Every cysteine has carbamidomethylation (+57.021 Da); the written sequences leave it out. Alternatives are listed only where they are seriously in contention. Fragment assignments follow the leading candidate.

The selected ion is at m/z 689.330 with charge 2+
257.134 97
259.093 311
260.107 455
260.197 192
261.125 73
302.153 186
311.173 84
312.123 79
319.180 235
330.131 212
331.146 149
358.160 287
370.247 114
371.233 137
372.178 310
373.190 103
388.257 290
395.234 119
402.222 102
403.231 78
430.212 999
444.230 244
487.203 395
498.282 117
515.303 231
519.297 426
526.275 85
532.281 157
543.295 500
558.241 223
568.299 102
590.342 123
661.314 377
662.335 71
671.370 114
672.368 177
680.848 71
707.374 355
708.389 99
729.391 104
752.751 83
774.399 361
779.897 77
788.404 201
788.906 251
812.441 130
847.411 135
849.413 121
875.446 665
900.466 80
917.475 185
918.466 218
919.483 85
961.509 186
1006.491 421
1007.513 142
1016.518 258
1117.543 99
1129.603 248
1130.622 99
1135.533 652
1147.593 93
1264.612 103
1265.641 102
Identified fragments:
403.23  y3+
532.28  y4+
661.31  y5+
774.40  y6+
875.45  y7+
1006.49  y8+
1135.53  y9+
372.18  b3+
358.16  int(EEV)
487.20  int(EEVE)
Match: LEEMTLEEVER 0.99
Bond coverage: 7 of 10
Species: Myxococcus xanthus
Measured neutral mass: 1376.645 Da

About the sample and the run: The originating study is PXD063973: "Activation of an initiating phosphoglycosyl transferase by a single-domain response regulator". The sample material stems from Myxococcus xanthus DK 1622. Peptides were generated by digestion with trypsin. Run on Orbitrap Exploris 480, fragmented with HCD.